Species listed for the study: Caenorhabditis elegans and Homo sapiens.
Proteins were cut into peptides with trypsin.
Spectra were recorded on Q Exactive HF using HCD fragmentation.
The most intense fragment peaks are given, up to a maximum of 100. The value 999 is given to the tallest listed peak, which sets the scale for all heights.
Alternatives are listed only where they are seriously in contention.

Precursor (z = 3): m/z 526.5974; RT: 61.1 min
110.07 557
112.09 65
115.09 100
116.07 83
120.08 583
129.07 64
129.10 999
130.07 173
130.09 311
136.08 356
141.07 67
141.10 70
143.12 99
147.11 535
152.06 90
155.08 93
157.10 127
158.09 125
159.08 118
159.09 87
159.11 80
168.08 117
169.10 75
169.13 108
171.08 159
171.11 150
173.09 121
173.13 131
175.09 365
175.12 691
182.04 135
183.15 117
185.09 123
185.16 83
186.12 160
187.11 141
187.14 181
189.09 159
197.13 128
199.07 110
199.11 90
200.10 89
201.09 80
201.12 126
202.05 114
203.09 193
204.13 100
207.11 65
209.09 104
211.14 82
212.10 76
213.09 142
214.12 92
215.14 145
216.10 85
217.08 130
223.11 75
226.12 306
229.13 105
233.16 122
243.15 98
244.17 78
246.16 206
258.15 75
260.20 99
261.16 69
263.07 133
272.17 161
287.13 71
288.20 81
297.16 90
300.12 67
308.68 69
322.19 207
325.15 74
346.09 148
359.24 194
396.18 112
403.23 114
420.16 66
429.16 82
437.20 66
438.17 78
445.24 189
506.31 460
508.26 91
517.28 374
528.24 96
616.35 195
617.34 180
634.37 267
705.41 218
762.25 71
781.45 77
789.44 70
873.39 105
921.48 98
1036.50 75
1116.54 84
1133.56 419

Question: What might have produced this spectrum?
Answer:
- MANKPDSEAQFLAR [very high]

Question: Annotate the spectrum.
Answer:
112.09 immonium R-17
120.08 immonium F
158.09 y(1)-17
175.09 a(2)
175.12 y(1)
203.09 b(2)
229.13 y(2)-17
246.16 y(2)
300.12 internal PDS
359.24 y(3)
429.16 internal PDSE
506.31 y(4)
617.34 y(5)-17
634.37 y(5)
705.41 y(6)
873.39 b(8)
921.48 y(8)
1036.50 y(9)
1116.54 y(10)-17
1133.56 y(10)

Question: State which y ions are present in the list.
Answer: y1, y2, y3, y4, y5, y6, y8, y9 and y10.

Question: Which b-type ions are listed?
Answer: b2 and b8.

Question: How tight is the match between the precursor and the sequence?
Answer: Compared with the calculated m/z (526.5962), the error amounts to +2.3 ppm.

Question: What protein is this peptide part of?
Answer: Interferon-related developmental regulator N-terminal domain-containing protein (CELE_F58B3.6, Q20965, Caenorhabditis elegans), residues 107 to 120.